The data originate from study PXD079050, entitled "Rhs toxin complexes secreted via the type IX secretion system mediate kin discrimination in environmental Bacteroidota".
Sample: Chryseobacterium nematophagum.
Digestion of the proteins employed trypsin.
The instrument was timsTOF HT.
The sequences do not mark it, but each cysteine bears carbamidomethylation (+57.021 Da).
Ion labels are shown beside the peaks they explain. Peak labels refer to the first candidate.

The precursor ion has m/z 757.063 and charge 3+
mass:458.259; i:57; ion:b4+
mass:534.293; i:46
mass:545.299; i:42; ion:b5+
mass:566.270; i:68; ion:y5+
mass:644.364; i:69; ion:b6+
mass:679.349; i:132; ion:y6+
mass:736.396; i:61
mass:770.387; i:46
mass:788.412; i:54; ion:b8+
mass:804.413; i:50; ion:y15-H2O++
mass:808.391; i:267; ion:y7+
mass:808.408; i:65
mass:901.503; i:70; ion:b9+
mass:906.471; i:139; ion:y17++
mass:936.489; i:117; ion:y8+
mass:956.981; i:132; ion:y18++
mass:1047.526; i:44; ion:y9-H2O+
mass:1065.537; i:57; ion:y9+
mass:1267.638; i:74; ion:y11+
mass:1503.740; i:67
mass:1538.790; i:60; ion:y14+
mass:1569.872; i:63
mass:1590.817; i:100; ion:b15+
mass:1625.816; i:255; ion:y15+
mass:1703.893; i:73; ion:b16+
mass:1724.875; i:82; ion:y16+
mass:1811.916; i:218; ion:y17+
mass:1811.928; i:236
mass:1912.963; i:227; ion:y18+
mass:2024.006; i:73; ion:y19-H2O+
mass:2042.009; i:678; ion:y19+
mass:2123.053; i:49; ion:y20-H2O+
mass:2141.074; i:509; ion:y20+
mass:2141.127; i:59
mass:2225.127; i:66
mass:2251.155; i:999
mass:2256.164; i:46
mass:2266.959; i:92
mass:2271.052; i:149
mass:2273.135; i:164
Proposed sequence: KVETSVSGLTTTEKELNGYGR (0.99)
Molecular formula: C96H161N27O36 | Monoisotopic mass: 2268.1598 Da | Explained intensity: 63% | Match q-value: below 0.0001